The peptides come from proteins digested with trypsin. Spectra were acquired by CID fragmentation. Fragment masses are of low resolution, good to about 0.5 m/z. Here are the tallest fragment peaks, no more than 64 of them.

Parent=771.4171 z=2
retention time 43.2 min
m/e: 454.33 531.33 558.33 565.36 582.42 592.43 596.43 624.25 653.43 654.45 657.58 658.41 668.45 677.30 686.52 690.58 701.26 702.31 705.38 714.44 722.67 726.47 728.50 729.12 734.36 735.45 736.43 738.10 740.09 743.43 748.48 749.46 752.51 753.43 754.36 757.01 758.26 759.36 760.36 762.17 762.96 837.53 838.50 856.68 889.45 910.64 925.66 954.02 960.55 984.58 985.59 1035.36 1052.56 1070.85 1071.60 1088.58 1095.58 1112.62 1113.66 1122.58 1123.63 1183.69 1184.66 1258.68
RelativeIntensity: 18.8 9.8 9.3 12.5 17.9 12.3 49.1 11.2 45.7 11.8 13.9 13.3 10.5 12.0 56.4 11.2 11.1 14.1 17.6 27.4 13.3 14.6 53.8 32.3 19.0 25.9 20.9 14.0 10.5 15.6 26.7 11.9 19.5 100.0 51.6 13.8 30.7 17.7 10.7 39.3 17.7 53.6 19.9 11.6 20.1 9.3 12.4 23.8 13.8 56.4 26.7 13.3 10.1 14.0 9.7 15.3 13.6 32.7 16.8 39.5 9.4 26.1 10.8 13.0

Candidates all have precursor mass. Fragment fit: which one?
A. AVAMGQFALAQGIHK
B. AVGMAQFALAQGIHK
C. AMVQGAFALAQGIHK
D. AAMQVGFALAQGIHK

B; AVGMAQFALAQGIHK. Matching the b and y ions to the spectrum gives 14 for A, 17 for B, 13 for C and 12 for D.

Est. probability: 0.99
What each peak is:
686.52  y13(2+)
984.58  y9
837.53  y8
653.43  y6
762.17  precursor-18(2+)
1112.62  y10
985.59  y9 13C
1183.69  y11
889.45  b9
838.50  y8 13C
454.33  y4
582.42  y5
705.38  b7
1113.66  y10 13C
1088.58  b11
960.55  b10
1095.58  y10-17
1258.68  b13
565.36  y5-17
592.43  y11(2+)
654.45  y6 13C
1184.66  y11 13C
558.33  b6